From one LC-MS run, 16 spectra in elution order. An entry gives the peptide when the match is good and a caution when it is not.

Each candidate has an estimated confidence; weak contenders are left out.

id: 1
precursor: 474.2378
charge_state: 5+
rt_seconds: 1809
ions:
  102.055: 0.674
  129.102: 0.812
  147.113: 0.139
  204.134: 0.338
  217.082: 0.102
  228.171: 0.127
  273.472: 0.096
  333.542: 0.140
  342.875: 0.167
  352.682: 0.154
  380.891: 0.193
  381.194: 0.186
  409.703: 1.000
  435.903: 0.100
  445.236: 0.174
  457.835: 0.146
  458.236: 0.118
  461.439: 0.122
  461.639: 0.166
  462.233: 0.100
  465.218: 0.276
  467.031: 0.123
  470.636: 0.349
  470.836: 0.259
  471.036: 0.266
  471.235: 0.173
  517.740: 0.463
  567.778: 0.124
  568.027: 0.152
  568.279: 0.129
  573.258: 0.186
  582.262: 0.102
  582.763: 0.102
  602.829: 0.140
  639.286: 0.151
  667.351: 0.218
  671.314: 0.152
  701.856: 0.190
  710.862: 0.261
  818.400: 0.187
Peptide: VKKPFKNTM(ox)GGESEGGGGKEEGK
Conf.: 99%
Close rivals: none close
Error: -0.4 ppm
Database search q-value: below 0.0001
Measured neutral mass: 2366.153 Da
Fragment ions:
m/z 102.055: imm(E)
m/z 129.102: y1-H2O
m/z 147.113: y1
m/z 204.134: y2
m/z 217.082: internal ES
m/z 228.171: b2
m/z 273.472: y9+++
m/z 352.682: y7++
m/z 381.194: y8++
m/z 409.703: y9++
m/z 445.236: b12+++
m/z 461.439: p-CH4SO^5
m/z 461.639: p-CH4SO^5 iso1
m/z 465.218: y10-H2O++
m/z 470.636: p-H2O^5
m/z 470.836: p-NH3^5
m/z 471.036: p-NH3^5 iso1
m/z 471.235: p-NH3^5 iso2
m/z 517.740: y11++
m/z 573.258: y12-H2O++
m/z 582.262: y12++
m/z 582.763: y12++ iso1
m/z 602.829: b11++
m/z 639.286: y14++
m/z 667.351: b12++
m/z 701.856: b13-H2O++
m/z 710.862: b13++
m/z 818.400: y9

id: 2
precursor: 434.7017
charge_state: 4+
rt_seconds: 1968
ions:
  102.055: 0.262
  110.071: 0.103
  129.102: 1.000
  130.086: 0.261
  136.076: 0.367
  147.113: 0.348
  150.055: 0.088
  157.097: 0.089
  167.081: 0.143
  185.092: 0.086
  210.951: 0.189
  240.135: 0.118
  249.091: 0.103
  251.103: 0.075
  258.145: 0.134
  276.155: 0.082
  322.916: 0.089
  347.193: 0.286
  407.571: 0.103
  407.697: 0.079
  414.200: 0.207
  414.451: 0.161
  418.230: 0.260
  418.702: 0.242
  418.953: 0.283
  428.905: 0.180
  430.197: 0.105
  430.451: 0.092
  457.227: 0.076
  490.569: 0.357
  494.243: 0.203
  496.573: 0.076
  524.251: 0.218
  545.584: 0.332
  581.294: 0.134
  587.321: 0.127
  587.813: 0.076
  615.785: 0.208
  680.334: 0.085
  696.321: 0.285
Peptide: TM(ox)EKGGEYKDYAAEK
Conf.: 99%
Close rivals: none close
Error: +0.4 ppm
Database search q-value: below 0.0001
Measured neutral mass: 1734.778 Da
Fragment ions:
m/z 102.055: imm(E)
m/z 129.102: y1-H2O
m/z 130.086: y1-NH3
m/z 136.076: imm(Y)
m/z 147.113: y1
m/z 185.092: b2-CH4SO
m/z 249.091: b2
m/z 258.145: y2-H2O
m/z 276.155: y2
m/z 347.193: y3
m/z 418.230: y4
m/z 418.702: p-CH4SO++++
m/z 418.953: p-CH4SO++++ iso1
m/z 430.197: p-H2O++++
m/z 430.451: p-H2O++++ iso1
m/z 494.243: y8++
m/z 496.573: y13+++
m/z 545.584: y14+++
m/z 581.294: y5
m/z 615.785: y11++
m/z 696.321: y6

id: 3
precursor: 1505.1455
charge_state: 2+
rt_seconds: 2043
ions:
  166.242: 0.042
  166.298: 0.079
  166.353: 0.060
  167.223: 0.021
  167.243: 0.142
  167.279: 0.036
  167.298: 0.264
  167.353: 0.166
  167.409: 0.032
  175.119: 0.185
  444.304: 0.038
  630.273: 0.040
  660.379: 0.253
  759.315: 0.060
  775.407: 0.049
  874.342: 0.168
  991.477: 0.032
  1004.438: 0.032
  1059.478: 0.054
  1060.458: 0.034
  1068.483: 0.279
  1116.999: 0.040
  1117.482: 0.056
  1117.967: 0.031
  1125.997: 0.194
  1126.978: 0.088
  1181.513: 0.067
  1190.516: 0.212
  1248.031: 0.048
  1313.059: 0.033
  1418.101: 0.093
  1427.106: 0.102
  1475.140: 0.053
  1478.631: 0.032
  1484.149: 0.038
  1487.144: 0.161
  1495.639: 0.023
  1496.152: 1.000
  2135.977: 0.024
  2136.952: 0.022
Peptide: KQEEDEDEEQQRESEESEDSELRR
Conf.: 90%
Close rivals: none close
Error: +1.6 ppm
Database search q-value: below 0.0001
Measured neutral mass: 3008.276 Da
Fragment ions:
m/z 175.119: y1
m/z 444.304: y3
m/z 630.273: b5
m/z 660.379: y5
m/z 759.315: b6
m/z 775.407: y6
m/z 874.342: b7
m/z 991.477: y8
m/z 1059.478: y17-H2O++
m/z 1068.483: y17++
m/z 1116.999: y18-H2O++
m/z 1117.482: y18-NH3++
m/z 1125.997: y18++
m/z 1181.513: y19-H2O++
m/z 1190.516: y19++
m/z 1248.031: y20++
m/z 1418.101: b23++
m/z 1496.152: p-H2O++
m/z 2135.977: y17

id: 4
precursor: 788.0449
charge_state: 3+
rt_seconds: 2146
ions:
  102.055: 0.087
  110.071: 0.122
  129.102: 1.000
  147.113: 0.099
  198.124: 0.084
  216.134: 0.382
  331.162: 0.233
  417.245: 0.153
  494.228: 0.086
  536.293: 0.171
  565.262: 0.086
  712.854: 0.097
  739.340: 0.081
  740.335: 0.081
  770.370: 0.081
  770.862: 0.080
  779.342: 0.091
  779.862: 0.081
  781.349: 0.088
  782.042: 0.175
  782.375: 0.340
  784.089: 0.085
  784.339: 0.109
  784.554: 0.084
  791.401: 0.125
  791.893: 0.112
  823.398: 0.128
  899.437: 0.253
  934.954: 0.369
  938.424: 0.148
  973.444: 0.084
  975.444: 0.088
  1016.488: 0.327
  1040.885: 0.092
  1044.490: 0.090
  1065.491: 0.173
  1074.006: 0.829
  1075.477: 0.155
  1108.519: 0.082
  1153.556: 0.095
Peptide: SKDYATDTAQKSKDYAGDAAQK
Conf.: 99%
Close rivals: none close
Error: +1.9 ppm
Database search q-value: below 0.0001
Measured neutral mass: 2361.113 Da
Fragment ions:
m/z 129.102: y1-H2O
m/z 147.113: y1
m/z 198.124: b2-H2O
m/z 216.134: b2
m/z 331.162: b3
m/z 417.245: y4
m/z 494.228: b4
m/z 565.262: b5
m/z 712.854: b13++
m/z 770.370: b14++
m/z 781.349: b7
m/z 782.042: p-H2O+++
m/z 782.375: p-NH3+++
m/z 791.401: y15++
m/z 823.398: y8
m/z 899.437: y17++
m/z 934.954: y18++
m/z 938.424: y9
m/z 973.444: b18++
m/z 1016.488: y19++
m/z 1044.490: b20++
m/z 1065.491: y20-NH3++
m/z 1074.006: y20++
m/z 1108.519: b21++
m/z 1153.556: y11

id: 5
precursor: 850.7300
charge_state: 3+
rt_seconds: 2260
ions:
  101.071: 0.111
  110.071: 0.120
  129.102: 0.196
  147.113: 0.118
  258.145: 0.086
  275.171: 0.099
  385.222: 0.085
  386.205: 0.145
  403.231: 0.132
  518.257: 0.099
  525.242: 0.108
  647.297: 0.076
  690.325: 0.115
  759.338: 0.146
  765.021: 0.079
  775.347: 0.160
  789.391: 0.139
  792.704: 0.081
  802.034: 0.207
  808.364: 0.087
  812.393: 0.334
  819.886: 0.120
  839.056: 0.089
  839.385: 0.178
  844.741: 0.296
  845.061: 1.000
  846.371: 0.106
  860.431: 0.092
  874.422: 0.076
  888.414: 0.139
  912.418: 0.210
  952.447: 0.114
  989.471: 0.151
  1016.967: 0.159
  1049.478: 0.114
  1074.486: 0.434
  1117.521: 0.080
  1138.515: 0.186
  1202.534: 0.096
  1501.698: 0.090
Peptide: DRDFGVVAEQQQQHHQEDQQK
Conf.: 99%
Close rivals: none close
Error: +1.5 ppm
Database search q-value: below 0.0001
Measured neutral mass: 2549.168 Da
Fragment ions:
m/z 101.071: imm(Q)
m/z 110.071: imm(H)
m/z 129.102: y1-H2O
m/z 147.113: y1
m/z 258.145: y2-NH3
m/z 275.171: y2
m/z 385.222: y3-H2O
m/z 386.205: y3-NH3
m/z 403.231: y3
m/z 518.257: y4
m/z 525.242: y8++
m/z 647.297: y5
m/z 690.325: b6
m/z 789.391: b7
m/z 812.393: y20+++
m/z 819.886: b14++
m/z 845.061: p-NH3+++
m/z 860.431: b8
m/z 888.414: b15++
m/z 912.418: y7
m/z 952.447: b16++
m/z 989.471: b9
m/z 1016.967: b17++
m/z 1049.478: y8
m/z 1074.486: b18++
m/z 1117.521: b10
m/z 1138.515: b19++
m/z 1202.534: b20++
m/z 1501.698: b13

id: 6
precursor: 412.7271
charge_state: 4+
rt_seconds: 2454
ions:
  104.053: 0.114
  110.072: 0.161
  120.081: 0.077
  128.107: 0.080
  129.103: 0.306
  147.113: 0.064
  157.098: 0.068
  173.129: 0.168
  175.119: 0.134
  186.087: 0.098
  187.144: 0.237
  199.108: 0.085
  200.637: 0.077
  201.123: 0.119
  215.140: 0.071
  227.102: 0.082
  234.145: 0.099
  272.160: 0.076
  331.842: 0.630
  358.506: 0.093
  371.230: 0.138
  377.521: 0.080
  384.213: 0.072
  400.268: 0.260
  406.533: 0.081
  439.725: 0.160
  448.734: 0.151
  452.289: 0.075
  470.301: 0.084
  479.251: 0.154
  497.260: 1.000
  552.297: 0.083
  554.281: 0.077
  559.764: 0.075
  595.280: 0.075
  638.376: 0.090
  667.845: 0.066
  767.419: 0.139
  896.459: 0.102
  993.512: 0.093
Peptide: VTLGVANPEETHPKR
Conf.: 99%
Close rivals: none close
Error: +3.2 ppm
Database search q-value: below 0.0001
Measured neutral mass: 1646.879 Da
Fragment ions:
m/z 110.072: imm(H)
m/z 129.103: internal GV-CO
m/z 157.098: internal GV
m/z 173.129: a2
m/z 175.119: y1
m/z 186.087: internal AN
m/z 187.144: internal TL-CO
m/z 199.108: internal PE-CO
m/z 200.637: y3++
m/z 201.123: b2
m/z 215.140: internal TL
m/z 227.102: internal PE
m/z 272.160: internal TLG
m/z 331.842: y8+++
m/z 371.230: b4
m/z 384.213: y6++
m/z 400.268: y3
m/z 439.725: y7-H2O++
m/z 448.734: y7++
m/z 452.289: b5-H2O
m/z 470.301: b5
m/z 497.260: y8++
m/z 554.281: y9++
m/z 638.376: y5
m/z 667.845: y12++
m/z 767.419: y6
m/z 896.459: y7
m/z 993.512: y8

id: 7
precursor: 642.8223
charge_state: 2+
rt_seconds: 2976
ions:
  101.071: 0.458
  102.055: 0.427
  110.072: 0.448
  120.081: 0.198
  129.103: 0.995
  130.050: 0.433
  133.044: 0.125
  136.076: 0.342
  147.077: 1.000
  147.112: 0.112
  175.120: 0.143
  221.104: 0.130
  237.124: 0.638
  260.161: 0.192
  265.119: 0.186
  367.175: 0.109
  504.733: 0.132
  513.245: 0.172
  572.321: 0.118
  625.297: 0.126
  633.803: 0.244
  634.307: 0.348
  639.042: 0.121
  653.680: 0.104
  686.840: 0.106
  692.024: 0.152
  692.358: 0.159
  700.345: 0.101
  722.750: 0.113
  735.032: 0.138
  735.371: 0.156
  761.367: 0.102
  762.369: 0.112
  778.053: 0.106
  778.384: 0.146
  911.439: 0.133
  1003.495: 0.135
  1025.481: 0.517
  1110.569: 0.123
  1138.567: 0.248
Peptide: TYQLHGPNNLQ
Conf.: 99%
Close rivals: none close
Error: +3.3 ppm
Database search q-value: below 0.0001
Measured neutral mass: 1283.630 Da
Fragment ions:
m/z 101.071: imm(Q)
m/z 110.072: imm(H)
m/z 130.050: y1-NH3
m/z 136.076: imm(Y)
m/z 147.077: y1
m/z 237.124: a2
m/z 260.161: y2
m/z 265.119: b2
m/z 504.733: b9-NH3++
m/z 513.245: b9++
m/z 625.297: y6-NH3
m/z 634.307: p-NH3++
m/z 700.345: b6
m/z 911.439: b8
m/z 1003.495: y9-NH3
m/z 1025.481: b9
m/z 1110.569: a10
m/z 1138.567: b10

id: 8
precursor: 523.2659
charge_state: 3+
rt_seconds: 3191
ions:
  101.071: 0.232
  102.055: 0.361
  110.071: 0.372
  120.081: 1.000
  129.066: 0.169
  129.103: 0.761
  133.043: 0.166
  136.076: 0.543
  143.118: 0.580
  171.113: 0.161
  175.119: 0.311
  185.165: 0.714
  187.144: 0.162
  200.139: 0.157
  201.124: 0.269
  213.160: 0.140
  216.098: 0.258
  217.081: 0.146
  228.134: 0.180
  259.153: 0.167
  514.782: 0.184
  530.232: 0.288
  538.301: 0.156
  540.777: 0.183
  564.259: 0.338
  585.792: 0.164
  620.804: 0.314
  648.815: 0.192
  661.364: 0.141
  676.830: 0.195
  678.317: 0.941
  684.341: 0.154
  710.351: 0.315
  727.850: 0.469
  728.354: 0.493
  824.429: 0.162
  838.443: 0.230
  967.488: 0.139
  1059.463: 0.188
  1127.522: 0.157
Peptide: IVDIC(cam)EKGDSYIR
Conf.: 50%
Close rivals: IVDLC(cam)EKGDSYIR - 50%
Measured neutral mass: 1566.776 Da
Fragment ions (first sequence):
m/z 102.055: imm(E)
m/z 133.043: imm(C(cam))
m/z 136.076: imm(Y)
m/z 175.119: y1
m/z 185.165: a2
m/z 213.160: b2
m/z 538.301: y4
m/z 564.259: y9++
m/z 620.804: y10++
m/z 678.317: y11++
m/z 710.351: y6
m/z 727.850: y12++
m/z 728.354: y12++ iso1
m/z 838.443: y7
m/z 967.488: y8
m/z 1127.522: y9

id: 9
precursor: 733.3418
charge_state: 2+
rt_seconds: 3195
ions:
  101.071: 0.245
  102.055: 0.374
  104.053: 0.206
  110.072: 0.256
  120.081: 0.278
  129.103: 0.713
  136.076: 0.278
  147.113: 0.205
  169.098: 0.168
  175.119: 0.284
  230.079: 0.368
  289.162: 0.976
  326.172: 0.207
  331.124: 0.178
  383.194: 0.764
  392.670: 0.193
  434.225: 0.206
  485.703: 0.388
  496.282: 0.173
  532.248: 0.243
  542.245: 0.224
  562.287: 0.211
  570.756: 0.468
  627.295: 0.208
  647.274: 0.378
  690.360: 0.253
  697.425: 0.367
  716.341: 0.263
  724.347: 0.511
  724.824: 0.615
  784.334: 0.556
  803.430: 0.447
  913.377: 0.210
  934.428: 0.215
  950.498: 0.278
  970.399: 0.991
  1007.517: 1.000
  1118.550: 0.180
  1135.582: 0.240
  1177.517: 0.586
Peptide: (pyro)-QTLGLGEHDQDNR
Conf.: 99%
Close rivals: none close
Error: +6.6 ppm
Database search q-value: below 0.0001
Measured neutral mass: 1464.669 Da
Fragment ions:
m/z 101.071: imm(Q)
m/z 102.055: imm(E)
m/z 110.072: imm(H)
m/z 175.119: y1
m/z 289.162: y2
m/z 326.172: b3
m/z 383.194: b4
m/z 392.670: y6++
m/z 485.703: y8++
m/z 496.282: b5
m/z 532.248: y4
m/z 542.245: y9++
m/z 570.756: y10++
m/z 627.295: y11++
m/z 647.274: y5
m/z 724.824: p-NH3++
m/z 784.334: y6
m/z 913.377: y7
m/z 934.428: b9
m/z 970.399: y8
m/z 1177.517: b11
Another precursor seems to contribute: DNTQGFLQQTGEK, 2+, precursor 733.35. Ions: y1 147.113, b2 230.079, b3 331.124, y4 434.225, y5 562.287, y7 803.430, y8 950.498, y9 1007.517, y10 1135.582

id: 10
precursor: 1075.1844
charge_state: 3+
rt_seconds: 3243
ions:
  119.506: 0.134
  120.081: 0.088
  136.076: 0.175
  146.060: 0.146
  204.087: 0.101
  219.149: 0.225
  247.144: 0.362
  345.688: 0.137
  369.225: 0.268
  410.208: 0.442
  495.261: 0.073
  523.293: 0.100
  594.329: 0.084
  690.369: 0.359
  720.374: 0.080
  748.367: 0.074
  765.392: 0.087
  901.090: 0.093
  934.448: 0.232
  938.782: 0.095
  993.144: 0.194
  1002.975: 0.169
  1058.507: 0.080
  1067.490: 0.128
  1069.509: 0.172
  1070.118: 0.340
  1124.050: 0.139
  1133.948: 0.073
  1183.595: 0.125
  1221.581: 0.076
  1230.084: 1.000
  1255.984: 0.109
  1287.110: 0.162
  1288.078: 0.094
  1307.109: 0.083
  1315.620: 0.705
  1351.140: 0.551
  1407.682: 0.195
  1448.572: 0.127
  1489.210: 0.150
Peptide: VFYLAGNPDIEHPETMQQQQQQKSHGGR
Conf.: 90%
Close rivals: none close
Error: +1.5 ppm
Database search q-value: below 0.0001
Measured neutral mass: 3222.531 Da
Fragment ions:
m/z 120.081: imm(F)
m/z 136.076: imm(Y)
m/z 219.149: a2
m/z 247.144: b2
m/z 410.208: b3
m/z 495.261: internal FYLA
m/z 523.293: b4
m/z 594.329: b5
m/z 748.367: b7-NH3
m/z 765.392: b7
m/z 934.448: y16++
m/z 938.782: y25+++
m/z 993.144: y26+++
m/z 1002.975: y17++
m/z 1058.507: y18-H2O++
m/z 1067.490: y18++
m/z 1069.509: p-NH3+++
m/z 1124.050: y19++
m/z 1221.581: y21-NH3++
m/z 1230.084: y21++
m/z 1287.110: y22++
m/z 1307.109: y23-NH3++
m/z 1315.620: y23++
m/z 1351.140: y24++
m/z 1407.682: y25++
m/z 1489.210: y26++

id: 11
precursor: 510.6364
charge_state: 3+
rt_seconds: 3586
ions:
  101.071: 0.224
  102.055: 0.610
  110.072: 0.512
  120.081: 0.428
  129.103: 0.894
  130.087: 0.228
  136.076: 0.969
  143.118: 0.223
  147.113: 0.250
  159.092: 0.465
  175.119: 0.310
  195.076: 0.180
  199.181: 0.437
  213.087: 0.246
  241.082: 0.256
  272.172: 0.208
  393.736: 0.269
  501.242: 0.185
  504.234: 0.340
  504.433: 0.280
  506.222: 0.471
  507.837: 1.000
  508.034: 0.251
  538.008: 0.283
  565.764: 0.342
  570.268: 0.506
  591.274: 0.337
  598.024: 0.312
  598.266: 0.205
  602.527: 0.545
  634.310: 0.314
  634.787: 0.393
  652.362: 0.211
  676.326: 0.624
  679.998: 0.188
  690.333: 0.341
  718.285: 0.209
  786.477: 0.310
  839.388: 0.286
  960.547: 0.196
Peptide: LIETLSSPSVLSKR
Conf.: 90%
Close rivals: none close
Error: +3.2 ppm
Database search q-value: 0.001
Measured neutral mass: 1528.887 Da
Fragment ions:
m/z 102.055: imm(E)
m/z 175.119: y1
m/z 199.181: a2
m/z 652.362: y12++
m/z 786.477: y7
m/z 960.547: y9
Another precursor seems to contribute: HHGTTGVYGIDTDR, 3+, precursor 510.24. Ions: y4 506.222, y6 676.326, b7 690.333, y7 839.388

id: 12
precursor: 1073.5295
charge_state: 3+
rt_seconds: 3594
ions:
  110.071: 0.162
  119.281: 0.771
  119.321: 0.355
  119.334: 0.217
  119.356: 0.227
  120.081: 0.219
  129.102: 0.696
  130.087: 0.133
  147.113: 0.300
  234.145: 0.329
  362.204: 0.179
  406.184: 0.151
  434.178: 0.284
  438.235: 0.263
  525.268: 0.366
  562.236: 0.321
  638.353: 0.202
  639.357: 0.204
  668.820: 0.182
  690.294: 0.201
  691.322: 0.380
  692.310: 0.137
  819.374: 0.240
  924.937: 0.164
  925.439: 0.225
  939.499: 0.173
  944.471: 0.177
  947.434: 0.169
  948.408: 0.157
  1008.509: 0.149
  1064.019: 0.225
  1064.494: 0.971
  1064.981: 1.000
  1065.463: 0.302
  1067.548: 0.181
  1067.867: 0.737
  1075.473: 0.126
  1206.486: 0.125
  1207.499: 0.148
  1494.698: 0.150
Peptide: RFYLAGNQEQEFLKYQQQQQGGSQSQK
Conf.: 60%
Close rivals: none close
Measured neutral mass: 3217.567 Da
Fragment ions:
m/z 120.081: imm(F)
m/z 129.102: y1-H2O
m/z 130.087: y1-NH3
m/z 147.113: y1
m/z 362.204: y3
m/z 668.820: b11++
m/z 944.471: b15++
m/z 1008.509: b16++
m/z 1064.019: b17-NH3++
m/z 1494.698: y13

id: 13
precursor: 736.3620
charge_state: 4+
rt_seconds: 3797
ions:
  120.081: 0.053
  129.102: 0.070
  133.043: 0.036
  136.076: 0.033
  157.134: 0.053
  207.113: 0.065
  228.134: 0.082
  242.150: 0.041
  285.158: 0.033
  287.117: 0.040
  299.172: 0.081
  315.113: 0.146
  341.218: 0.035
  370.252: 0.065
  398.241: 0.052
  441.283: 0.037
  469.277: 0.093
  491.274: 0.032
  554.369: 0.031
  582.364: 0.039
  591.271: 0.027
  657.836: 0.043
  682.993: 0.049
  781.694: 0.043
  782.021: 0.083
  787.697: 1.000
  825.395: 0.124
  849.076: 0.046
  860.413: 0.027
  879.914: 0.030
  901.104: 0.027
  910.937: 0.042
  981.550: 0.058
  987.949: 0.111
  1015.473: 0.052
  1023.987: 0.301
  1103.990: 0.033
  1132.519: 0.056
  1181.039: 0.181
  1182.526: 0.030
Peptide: GALGVAIPGC(cam)PETFEEPQEQSNRRGSR
Conf.: 90%
Close rivals: none close
Error: +3.0 ppm
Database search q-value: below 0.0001
Measured neutral mass: 2941.419 Da
Fragment ions:
m/z 120.081: imm(F)
m/z 133.043: imm(C(cam))
m/z 228.134: internal GVA
m/z 242.150: b3
m/z 299.172: b4
m/z 315.113: internal PGC(cam)
m/z 341.218: internal ALGV
m/z 398.241: b5
m/z 441.283: a6
m/z 469.277: b6
m/z 554.369: a7
m/z 582.364: b7
m/z 657.836: y11++
m/z 682.993: y17+++
m/z 787.697: y20+++
m/z 825.395: y21+++
m/z 849.076: y22+++
m/z 860.413: y14++
m/z 901.104: y24+++
m/z 910.937: y15++
m/z 1015.473: y17-NH3++
m/z 1023.987: y17++
m/z 1103.990: y18++
m/z 1132.519: y19++
m/z 1181.039: y20++

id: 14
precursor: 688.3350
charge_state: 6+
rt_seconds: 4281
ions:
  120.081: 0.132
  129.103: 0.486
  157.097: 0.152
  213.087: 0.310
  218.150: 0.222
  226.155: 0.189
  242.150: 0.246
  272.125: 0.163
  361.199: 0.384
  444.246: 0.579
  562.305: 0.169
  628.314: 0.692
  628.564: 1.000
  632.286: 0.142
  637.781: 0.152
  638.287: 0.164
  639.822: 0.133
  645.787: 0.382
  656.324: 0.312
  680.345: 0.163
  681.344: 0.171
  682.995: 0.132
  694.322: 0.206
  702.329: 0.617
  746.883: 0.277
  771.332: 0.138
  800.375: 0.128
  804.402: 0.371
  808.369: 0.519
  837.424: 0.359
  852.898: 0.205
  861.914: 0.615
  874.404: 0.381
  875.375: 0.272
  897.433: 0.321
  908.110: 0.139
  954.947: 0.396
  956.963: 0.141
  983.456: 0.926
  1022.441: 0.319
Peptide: KPEDWDDKEFIPDPEDKKPEGYDDIPKELPDPEAK
Conf.: 90%
Close rivals: none close
Error: +5.7 ppm
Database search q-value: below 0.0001
Measured neutral mass: 4123.966 Da
Fragment ions:
m/z 120.081: imm(F)
m/z 129.103: y1-H2O
m/z 218.150: y2
m/z 226.155: b2
m/z 444.246: y4
m/z 562.305: y10++
m/z 645.787: b10++
m/z 656.324: y6
m/z 702.329: b11++
m/z 771.332: b6
m/z 808.369: b13++
m/z 837.424: y22+++
m/z 908.110: y24+++
m/z 956.963: y17++

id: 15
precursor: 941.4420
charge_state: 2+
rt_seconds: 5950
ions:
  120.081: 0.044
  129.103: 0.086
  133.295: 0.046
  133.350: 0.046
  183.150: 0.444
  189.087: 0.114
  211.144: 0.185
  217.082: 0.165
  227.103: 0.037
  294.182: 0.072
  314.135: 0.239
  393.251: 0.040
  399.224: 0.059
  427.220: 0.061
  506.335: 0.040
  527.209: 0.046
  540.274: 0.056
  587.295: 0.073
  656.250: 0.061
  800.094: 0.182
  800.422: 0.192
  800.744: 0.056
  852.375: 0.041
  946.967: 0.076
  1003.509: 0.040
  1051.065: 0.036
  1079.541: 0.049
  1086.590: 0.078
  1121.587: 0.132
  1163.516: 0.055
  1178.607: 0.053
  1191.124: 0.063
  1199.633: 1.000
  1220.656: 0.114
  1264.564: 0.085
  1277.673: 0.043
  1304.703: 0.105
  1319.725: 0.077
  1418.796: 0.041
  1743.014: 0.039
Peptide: LFDEITGNEFEPWER
Conf.: 60%
Close rivals: none close
Measured neutral mass: 1880.869 Da
Fragment ions:
m/z 120.081: imm(F)
m/z 587.295: y4
m/z 1163.516: y9
m/z 1264.564: y10
Another precursor seems to contribute: SEPIPEANDEPVKVVVGNSLEDIVFK, 3+, precursor 942.16. Ions: b2 217.082, y2 294.182, b3 314.135, y3 393.251, b4 427.220, y4 506.335, y10 1121.587, y11 1220.656, y12 1319.725, y13 1418.796, y16 1743.014

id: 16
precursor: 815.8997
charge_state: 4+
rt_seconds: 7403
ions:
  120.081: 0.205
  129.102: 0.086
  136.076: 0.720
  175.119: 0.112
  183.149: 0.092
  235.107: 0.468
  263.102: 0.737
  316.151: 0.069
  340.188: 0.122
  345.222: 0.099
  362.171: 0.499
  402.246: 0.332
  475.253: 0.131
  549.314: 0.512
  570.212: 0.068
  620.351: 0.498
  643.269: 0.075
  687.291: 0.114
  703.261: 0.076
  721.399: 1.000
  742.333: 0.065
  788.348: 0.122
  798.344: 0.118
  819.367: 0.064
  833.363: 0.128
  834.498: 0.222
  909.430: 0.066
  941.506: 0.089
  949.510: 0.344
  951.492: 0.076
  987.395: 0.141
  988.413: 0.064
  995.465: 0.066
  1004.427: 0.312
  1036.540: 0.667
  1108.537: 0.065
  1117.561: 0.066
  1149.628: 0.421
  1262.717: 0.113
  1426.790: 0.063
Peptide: (ac)-DFVLDNEGNPLSNGGTYYILSDITAFGGIR
Conf.: 90%
Close rivals: none close
Error: +0.7 ppm
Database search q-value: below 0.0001
Measured neutral mass: 3259.570 Da
Fragment ions:
m/z 120.081: imm(F)
m/z 136.076: imm(Y)
m/z 175.119: y1
m/z 316.151: internal LSD
m/z 345.222: y3
m/z 402.246: y4
m/z 475.253: y9++
m/z 549.314: y5
m/z 620.351: y6
m/z 721.399: y7
m/z 949.510: y9
m/z 1036.540: y10
m/z 1149.628: y11
m/z 1262.717: y12

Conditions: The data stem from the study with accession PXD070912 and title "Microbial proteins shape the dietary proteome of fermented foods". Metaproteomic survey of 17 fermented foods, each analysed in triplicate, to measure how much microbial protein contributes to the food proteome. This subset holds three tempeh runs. The digesting enzyme was trypsin. Instrument: Orbitrap Exploris 480; fragmentation: HCD.